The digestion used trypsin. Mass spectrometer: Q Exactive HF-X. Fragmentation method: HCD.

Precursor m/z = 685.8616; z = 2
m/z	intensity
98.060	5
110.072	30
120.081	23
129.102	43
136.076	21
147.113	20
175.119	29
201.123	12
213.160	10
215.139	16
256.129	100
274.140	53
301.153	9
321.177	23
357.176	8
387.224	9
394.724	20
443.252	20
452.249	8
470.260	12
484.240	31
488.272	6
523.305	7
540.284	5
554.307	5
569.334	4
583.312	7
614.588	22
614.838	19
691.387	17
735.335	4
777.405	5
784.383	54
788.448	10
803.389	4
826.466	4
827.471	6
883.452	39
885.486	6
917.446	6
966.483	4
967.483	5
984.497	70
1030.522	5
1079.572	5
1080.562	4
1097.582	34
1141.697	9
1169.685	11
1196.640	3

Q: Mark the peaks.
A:
129.102 y1-H2O
136.076 Imm-Y
147.113 y1
201.123 TV internal
213.160 VL internal
215.139 LT internal
256.129 b3-H2O
274.140 b3
301.153 VSN internal
321.177 y3
387.224 b4
470.260 b5-H2O
484.240 y4
488.272 b5
569.334 b6-H2O
583.312 y5
784.383 y7
883.452 y8
966.483 y9-H2O
967.483 y9-NH3
984.497 y9
1079.572 y10-H2O
1080.562 y10-NH3
1097.582 y10

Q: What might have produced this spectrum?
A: SSVLTVSNVYSSK
Chance of being right: 0.99
Lower-ranked matches: none in contention

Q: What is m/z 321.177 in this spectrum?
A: The annotation at m/z 321.177 is y3, which stands for the last 3 residues (SSK), charge 1+.

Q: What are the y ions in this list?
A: y1, y3, y4, y5, y7, y8, y9 and y10.